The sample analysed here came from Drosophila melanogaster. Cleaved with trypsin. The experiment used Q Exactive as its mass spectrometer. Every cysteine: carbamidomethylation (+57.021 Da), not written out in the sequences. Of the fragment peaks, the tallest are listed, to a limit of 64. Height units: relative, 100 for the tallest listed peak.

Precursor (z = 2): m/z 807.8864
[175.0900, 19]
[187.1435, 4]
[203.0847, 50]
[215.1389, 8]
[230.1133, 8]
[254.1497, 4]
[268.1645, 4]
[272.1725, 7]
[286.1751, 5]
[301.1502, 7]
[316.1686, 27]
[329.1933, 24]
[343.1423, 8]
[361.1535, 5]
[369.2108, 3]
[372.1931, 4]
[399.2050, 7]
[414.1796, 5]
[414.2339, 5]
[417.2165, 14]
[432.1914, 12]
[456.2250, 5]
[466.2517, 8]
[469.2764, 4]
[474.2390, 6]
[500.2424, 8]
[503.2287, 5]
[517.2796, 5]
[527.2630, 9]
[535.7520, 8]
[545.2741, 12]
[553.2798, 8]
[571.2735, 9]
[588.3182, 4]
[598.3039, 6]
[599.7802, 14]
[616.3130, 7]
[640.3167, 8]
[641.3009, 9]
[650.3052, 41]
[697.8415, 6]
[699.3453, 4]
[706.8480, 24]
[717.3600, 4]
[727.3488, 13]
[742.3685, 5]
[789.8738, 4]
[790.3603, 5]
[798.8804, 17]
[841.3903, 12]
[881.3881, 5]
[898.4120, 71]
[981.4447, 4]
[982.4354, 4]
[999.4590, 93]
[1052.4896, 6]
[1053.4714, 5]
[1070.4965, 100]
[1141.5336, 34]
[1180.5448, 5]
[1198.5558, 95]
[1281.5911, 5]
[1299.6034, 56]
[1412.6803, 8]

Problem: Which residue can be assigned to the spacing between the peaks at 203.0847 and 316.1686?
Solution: gap=113.0839; residue=leucine or isoleucine (L/I); residue mass=113.0841

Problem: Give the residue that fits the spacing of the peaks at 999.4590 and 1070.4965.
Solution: The spacing comes out at 71.0375. That corresponds to alanine (A), residue mass 71.0371.

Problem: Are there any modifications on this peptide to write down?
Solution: No modifications to list.

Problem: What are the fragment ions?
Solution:
  272.1725 y2 +PR
  329.1933 y3 +G
  466.2517 y4 +H
  553.2798 y5 +S
  640.3167 y6 +S
  727.3488 y7 +S
  841.3903 y8 +N
  898.4120 y9 +G
  999.4590 y10 +T
  1070.4965 y11 +A
  535.7520 y11^2
  1141.5336 y12 +A
  571.2735 y12^2
  1198.5558 y13 +G
  599.7802 y13^2
  1299.6034 y14 +T
  650.3052 y14^2
  1412.6803 y15 +L
  706.8480 y15^2
  742.3685 y16^2 +A
  203.0847 b2 +MA
  316.1686 b3 +L
  417.2165 b4 +T
  474.2390 b5 +G
  545.2741 b6 +A
  616.3130 b7 +A
  717.3600 b8 +T
  881.3881 y9-NH3
  981.4447 y10-H2O
  982.4354 y10-NH3
  1052.4896 y11-H2O
  1053.4714 y11-NH3
  1180.5448 y13-H2O
  1281.5911 y14-H2O
  641.3009 y14-H2O^2
  697.8415 y15-H2O^2
  399.2050 b4-H2O
  456.2250 b5-H2O
  527.2630 b6-H2O
  598.3039 b7-H2O
  699.3453 b8-H2O
  175.0900 a2
  517.2796 a6
  588.3182 a7
  798.8804 p-H2O^2
  187.1435 int(LT-CO)
  215.1389 int(LT)
  230.1133 int(TGA)
  268.1645 int(ALT-H2O)
  286.1751 int(ALT)
  301.1502 int(TGAA)

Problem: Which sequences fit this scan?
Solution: {"MALTGAATGNSSSHGPR": 0.99}

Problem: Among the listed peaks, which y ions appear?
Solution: y2, y3, y4, y5, y6, y7, y8, y9, y10, y11, y12, y13, y14, y15 and y16.